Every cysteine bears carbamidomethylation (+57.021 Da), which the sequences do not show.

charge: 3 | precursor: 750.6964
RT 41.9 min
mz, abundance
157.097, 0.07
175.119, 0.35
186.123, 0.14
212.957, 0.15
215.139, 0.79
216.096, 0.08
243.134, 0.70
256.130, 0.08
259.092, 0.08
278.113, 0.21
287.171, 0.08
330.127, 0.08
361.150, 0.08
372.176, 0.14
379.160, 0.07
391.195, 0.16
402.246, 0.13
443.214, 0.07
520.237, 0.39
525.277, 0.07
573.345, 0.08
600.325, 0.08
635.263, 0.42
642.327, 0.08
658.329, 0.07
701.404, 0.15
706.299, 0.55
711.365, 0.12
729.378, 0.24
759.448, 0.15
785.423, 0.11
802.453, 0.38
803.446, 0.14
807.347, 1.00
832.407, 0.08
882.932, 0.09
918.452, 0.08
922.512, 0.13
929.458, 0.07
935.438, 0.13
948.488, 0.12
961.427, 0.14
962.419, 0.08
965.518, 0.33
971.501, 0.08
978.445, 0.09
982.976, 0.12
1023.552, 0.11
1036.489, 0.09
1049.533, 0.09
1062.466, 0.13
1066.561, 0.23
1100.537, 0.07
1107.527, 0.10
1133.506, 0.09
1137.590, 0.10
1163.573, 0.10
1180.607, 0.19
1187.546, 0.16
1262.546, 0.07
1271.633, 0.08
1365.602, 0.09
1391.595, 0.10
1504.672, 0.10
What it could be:
  LEEATGKLEEATK[Carbamyl]TADESER | 85%
  something unlisted | 15%
Mods: carbamylation on K13
Theoretical neutral mass: 2249.0659 Da
Mass error: +0.6 ppm
Share of listed intensity explained: 56%
Protein: Tropomyosin (DPMN_114642, A0A9D4QRY0)
Precursor neutral mass: 2249.067 Da
Peaks accounted for: y1 175.119; GK internal 186.123; a2 215.139; b2 243.134; EE internal 259.092; TGK internal 287.171; EEA internal 330.127; b3 372.176; y3 391.195; b4 443.214; y4 520.237; y5 635.263; y6 706.299; b7-H2O 711.365; b7 729.378; y7 807.347; y8-NH3 961.427; b9 971.501; y8 978.445; y9-NH3 1062.466; b10 1100.537; y10-NH3 1133.506; y11-NH3 1262.546; y12-NH3 1391.595; y13-NH3 1504.672

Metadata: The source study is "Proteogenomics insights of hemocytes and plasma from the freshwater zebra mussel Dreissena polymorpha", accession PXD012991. Organism of origin: Dreissena polymorpha. The digest was prepared with trypsin. Acquisition instrument: Q Exactive.